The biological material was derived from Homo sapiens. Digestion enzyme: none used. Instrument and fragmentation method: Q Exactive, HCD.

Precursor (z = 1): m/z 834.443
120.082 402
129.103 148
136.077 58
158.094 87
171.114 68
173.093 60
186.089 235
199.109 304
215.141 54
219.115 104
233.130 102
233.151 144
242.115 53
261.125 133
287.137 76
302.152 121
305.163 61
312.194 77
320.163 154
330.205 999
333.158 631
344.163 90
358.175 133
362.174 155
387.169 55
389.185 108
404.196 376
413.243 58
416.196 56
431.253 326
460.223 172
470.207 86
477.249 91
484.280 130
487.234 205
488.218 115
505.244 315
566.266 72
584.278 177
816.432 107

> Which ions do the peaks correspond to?
F immonium at 120.082; a2+ at 158.094; int(TP-CO) at 171.114; int(AT) at 173.093; b2+ at 186.089; int(TP) at 199.109; y2-H2O+ at 215.141; int(AF) at 219.115; y2+ at 233.151; int(FAT-H2O) at 302.152; a3+ at 305.163; y3-H2O+ at 312.194; int(FAT) at 320.163; y3+ at 330.205; b3+ at 333.158; b4-NH3+ at 387.169; b4+ at 404.196; y4-H2O+ at 413.243; y4+ at 431.253; a5+ at 477.249; y5-H2O+ at 484.280; b5-H2O+ at 487.234; b5-NH3+ at 488.218; b5+ at 505.244; parent-H2O+ at 816.432

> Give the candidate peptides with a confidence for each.
NAFATPTI [very high]

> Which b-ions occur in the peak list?
b2, b3, b4 and b5.

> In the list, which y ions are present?
y2, y3 and y4.

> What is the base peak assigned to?
m/z: 330.205 | Ion: y3+ | Description: the last 3 residues (PTI), charge 1+

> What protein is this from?
Transcription elongation factor SPT6 (SUPT6H, Q7KZ85), residues 323 to 330.